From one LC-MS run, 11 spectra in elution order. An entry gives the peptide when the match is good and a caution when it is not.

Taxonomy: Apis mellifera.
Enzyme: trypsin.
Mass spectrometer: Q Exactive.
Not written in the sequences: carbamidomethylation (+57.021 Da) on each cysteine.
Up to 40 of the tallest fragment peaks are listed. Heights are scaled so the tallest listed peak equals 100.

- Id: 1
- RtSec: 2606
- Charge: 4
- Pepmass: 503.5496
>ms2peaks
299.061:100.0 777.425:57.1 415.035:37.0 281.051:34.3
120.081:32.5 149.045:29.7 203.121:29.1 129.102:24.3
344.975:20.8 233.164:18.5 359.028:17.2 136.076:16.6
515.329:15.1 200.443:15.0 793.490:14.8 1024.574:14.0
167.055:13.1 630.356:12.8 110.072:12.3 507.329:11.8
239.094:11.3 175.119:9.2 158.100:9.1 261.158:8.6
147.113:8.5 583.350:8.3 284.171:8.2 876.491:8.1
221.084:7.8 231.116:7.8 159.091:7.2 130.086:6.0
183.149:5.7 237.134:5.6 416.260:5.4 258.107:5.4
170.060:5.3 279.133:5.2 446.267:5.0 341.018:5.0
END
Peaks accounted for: 147.113 -> y1+; 284.171 -> y2+; 583.350 -> y5+; 793.490 -> y7+; 261.158 -> b2+; 1024.574 -> b9+; 129.102 -> y1-H2O+; 130.086 -> y1-NH3+; 233.164 -> a2+; 110.072 -> H immonium; 120.081 -> F immonium
Candidate: FIEQPLKPAPPPIVTVHK
Confidence: 0.90
Other possibilities: n/a
Likely also present: MVFDVIQR, 2+, precursor 504.27. Ions: 175.119 -> y1+; 231.116 -> b2+; 416.260 -> y3+; 515.329 -> y4+; 630.356 -> y5+; 777.425 -> y6+; 876.491 -> y7+

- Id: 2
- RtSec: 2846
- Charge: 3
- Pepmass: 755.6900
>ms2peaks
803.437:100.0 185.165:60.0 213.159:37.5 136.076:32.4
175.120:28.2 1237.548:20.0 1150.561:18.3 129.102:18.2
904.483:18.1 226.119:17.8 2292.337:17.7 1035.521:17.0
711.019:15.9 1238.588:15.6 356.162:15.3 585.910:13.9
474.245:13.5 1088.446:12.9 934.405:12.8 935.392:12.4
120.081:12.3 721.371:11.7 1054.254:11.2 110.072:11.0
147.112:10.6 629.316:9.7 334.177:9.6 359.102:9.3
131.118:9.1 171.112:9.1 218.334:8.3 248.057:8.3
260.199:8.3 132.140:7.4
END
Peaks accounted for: 175.120 -> y1+; 803.437 -> y7+; 904.483 -> y8+; 1035.521 -> y9+; 1150.561 -> y10+; 213.159 -> b2+; 185.165 -> a2+; 136.076 -> Y immonium
Candidate: LVLCDTYYSDMTPTTSNKR
Confidence: 0.90
Other possibilities: n/a

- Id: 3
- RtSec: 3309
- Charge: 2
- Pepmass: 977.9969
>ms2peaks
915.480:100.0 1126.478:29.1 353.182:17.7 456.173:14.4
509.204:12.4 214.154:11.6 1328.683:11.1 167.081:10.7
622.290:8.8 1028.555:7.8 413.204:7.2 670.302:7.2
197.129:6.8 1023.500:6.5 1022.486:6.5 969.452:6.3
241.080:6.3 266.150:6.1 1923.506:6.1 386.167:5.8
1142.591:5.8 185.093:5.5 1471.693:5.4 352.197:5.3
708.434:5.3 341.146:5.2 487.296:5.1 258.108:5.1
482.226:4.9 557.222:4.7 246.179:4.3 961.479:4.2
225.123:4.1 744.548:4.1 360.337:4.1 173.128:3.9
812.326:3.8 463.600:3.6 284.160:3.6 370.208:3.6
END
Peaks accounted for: 246.179 -> y2+; 915.480 -> y8+; 1028.555 -> y9+; 1142.591 -> y10+; 1328.683 -> y11+; 370.208 -> b3+; 225.123 -> b2-NH3+; 352.197 -> b3-H2O+; 353.182 -> b3-NH3+; 482.226 -> b4-NH3+; 1022.486 -> b8-H2O+; 1023.500 -> b8-NH3+; 214.154 -> a2+; 258.108 -> internal QE; 341.146 -> internal PDQ; 386.167 -> internal QEQ; 456.173 -> internal PDQD; 670.302 -> internal PDQDTI
Candidate: QIQEQWNIPDQDTIVK
Confidence: 0.90
Other possibilities: n/a

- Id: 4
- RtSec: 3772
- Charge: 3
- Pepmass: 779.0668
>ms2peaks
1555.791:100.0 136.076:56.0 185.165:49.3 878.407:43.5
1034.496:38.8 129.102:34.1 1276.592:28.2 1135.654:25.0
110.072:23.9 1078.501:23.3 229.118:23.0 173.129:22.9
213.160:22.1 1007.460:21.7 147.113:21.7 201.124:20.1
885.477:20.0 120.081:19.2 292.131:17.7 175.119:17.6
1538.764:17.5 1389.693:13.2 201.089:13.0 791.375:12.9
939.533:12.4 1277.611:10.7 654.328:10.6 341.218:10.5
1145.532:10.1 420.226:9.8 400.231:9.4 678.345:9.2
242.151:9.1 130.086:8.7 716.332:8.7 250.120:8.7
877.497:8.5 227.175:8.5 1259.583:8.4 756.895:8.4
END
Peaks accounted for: 147.113 -> y1+; 420.226 -> y3+; 654.328 -> y5+; 791.375 -> y6+; 878.407 -> y7+; 1034.496 -> y9+; 1276.592 -> y11+; 1389.693 -> y12+; 213.160 -> b2+; 341.218 -> b3+; 129.102 -> y1-H2O+; 130.086 -> y1-NH3+; 1145.532 -> y10-NH3+; 1259.583 -> y11-NH3+; 185.165 -> a2+; 173.129 -> internal SI-CO; 201.124 -> internal SI; 242.151 -> internal IQ; 110.072 -> H immonium; 136.076 -> Y immonium
Candidate: VIQQSINYINQGVSHAYSWK
Confidence: 0.99
Other possibilities: n/a

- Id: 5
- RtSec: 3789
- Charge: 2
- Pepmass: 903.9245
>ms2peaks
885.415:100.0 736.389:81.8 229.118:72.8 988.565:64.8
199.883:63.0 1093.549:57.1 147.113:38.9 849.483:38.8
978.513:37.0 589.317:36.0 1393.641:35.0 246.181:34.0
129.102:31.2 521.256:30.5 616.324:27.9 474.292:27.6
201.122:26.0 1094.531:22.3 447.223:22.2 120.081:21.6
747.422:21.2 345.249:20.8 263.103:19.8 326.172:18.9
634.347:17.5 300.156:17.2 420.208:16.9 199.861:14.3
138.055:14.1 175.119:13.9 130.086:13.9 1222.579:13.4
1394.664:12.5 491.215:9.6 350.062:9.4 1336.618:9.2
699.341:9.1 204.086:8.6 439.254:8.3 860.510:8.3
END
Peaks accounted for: 147.113 -> y1+; 246.181 -> y2+; 345.249 -> y3+; 474.292 -> y4+; 589.317 -> y5+; 736.389 -> y6+; 849.483 -> y7+; 978.513 -> y8+; 1093.549 -> y9+; 1222.579 -> y10+; 1336.618 -> y11+; 1393.641 -> y12+; 229.118 -> b2+; 300.156 -> b3+; 129.102 -> y1-H2O+; 130.086 -> y1-NH3+; 201.122 -> a2+; 491.215 -> internal FDEV; 120.081 -> F immonium
Candidate: IDANGNEDEIFDEVVK
Confidence: 0.99
Other possibilities: n/a
Likely also present: FDTNNNIGAIIITGSEK, 2+, precursor 903.97. Ions: 263.103 -> b2+; 420.208 -> y4+; 521.256 -> y5+; 747.422 -> y7+; 860.510 -> y8+; 988.565 -> y10+

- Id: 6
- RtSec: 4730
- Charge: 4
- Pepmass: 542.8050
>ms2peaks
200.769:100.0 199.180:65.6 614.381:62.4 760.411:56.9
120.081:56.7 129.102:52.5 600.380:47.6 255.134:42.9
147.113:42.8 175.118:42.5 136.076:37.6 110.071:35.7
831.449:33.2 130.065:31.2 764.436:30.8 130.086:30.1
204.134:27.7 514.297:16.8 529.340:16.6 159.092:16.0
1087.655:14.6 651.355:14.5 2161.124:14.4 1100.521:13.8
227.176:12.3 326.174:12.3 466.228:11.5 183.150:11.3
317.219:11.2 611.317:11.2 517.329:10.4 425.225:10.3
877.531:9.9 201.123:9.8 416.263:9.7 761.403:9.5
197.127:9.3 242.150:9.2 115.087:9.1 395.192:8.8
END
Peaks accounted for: 147.113 -> y1+; 317.219 -> y3+; 517.329 -> y5+; 614.381 -> y6+; 227.176 -> b2+; 831.449 -> b8+; 129.102 -> y1-H2O+; 130.086 -> y1-NH3+; 199.180 -> a2+; 110.071 -> H immonium; 159.092 -> W immonium
Candidate: LITTSTDVIHSWTVPSLGIK
Confidence: 0.90
Other possibilities: n/a

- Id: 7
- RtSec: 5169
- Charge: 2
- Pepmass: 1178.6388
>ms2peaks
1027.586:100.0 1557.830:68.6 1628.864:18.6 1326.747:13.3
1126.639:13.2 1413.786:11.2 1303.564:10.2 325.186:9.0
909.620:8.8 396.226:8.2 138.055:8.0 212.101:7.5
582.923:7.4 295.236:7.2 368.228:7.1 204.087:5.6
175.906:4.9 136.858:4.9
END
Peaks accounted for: 1027.586 -> y10+; 1126.639 -> y11+; 1326.747 -> y13+; 1413.786 -> y14+; 1557.830 -> y16+; 1628.864 -> y17+; 212.101 -> internal PGG
Candidate: NFPGGLAAAGSSSLVPAQSITAALR
Confidence: 0.60
Other possibilities: none of these, 0.40

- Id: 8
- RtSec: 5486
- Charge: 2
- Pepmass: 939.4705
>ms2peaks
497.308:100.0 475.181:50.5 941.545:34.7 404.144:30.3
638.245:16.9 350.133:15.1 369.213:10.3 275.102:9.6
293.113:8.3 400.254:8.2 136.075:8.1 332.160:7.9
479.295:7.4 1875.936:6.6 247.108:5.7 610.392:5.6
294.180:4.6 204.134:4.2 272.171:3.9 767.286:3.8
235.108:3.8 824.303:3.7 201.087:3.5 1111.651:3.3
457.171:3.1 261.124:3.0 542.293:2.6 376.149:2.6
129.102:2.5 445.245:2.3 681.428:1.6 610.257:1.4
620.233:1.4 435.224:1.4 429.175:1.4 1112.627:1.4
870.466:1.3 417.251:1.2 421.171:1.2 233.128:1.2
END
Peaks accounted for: 204.134 -> y2+; 400.254 -> y4+; 497.308 -> y5+; 610.392 -> y6+; 681.428 -> y7+; 941.545 -> y9+; 1111.651 -> y11+; 275.102 -> b2+; 404.144 -> b3+; 475.181 -> b4+; 638.245 -> b5+; 767.286 -> b6+; 824.303 -> b7+; 129.102 -> y1-H2O+; 457.171 -> b4-H2O+; 620.233 -> b5-H2O+; 247.108 -> a2+; 376.149 -> a3+; 201.087 -> internal EA; 233.128 -> internal PY-CO; 235.108 -> internal AY; 261.124 -> internal PY; 293.113 -> internal YE; 294.180 -> internal PPV; 332.160 -> internal PYA; 350.133 -> internal YEG; 421.171 -> internal AYEG; 445.245 -> internal IPYA; 542.293 -> internal PYALP; 136.075 -> Y immonium
Candidate: (pyro)-QYEAYEGIPYALPPVGK
Confidence: 0.99
Other possibilities: n/a

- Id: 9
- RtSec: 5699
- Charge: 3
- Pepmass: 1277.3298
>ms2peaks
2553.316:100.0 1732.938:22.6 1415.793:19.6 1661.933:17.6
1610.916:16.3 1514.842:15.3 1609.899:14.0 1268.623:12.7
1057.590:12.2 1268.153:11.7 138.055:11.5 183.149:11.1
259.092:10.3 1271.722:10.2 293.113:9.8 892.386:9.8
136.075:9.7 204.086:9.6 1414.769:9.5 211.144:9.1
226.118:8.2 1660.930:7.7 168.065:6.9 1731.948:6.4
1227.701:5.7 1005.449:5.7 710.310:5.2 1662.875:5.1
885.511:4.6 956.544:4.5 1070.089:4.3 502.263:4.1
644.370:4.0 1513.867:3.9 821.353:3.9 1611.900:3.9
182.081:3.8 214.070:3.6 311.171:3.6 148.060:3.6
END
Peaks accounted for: 644.370 -> y5+; 885.511 -> y7+; 956.544 -> y8+; 1057.590 -> y9+; 1271.722 -> y11+; 1609.899 -> y14+; 1005.449 -> b10+; 136.075 -> Y immonium; 1610.916 -> y14+ iso1
Candidate: TASSQLSQSDIPVNAGYPIYQPQLTLTALQIQQQK
Confidence: 0.60
Other possibilities: none of these, 0.40

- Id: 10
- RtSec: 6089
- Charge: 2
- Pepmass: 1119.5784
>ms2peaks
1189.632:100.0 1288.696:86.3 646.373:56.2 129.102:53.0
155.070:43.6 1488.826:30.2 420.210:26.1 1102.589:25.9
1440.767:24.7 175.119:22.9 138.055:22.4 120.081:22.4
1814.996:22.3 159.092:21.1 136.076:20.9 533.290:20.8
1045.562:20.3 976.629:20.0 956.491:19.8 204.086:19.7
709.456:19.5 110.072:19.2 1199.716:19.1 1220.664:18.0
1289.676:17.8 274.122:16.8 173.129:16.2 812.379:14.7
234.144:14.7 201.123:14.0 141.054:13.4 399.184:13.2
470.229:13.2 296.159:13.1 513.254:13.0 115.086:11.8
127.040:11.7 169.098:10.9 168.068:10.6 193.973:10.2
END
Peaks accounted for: 234.144 -> y2+; 420.210 -> y4+; 533.290 -> y5+; 646.373 -> y6+; 1102.589 -> y11+; 1189.632 -> y12+; 1288.696 -> y13+; 1488.826 -> y15+; 274.122 -> b2+; 129.102 -> y1-H2O+; 173.129 -> internal SI-CO; 201.123 -> internal SI; 120.081 -> F immonium
Candidate: LCGSGFQSIVSGAQSILLGESK
Confidence: 0.90
Other possibilities: n/a

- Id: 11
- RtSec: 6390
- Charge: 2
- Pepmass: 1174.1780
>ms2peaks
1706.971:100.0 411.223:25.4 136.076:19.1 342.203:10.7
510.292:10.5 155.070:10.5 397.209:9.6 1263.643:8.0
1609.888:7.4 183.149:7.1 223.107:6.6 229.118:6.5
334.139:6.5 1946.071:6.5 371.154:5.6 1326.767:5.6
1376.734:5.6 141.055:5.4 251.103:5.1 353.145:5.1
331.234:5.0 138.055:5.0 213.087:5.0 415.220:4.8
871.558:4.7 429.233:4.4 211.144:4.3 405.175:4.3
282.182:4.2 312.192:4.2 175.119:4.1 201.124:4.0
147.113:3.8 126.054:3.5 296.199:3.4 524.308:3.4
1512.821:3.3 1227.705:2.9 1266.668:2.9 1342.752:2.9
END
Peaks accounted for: 147.113 -> y1+; 331.234 -> y3+; 871.558 -> y9+; 1342.752 -> y13+; 1706.971 -> y17+; 229.118 -> b2+; 342.203 -> b3+; 510.292 -> b5-H2O+; 201.124 -> a2+; 183.149 -> internal LP-CO; 211.144 -> internal LP; 415.220 -> internal DIVS
Candidate: IDIVSLPPGIDENIGSLGLIALK
Confidence: 0.70
Other possibilities: IDISVLPPGIDENIGSLGLIALK, 0.20
Two adjacent residues could be the other way round.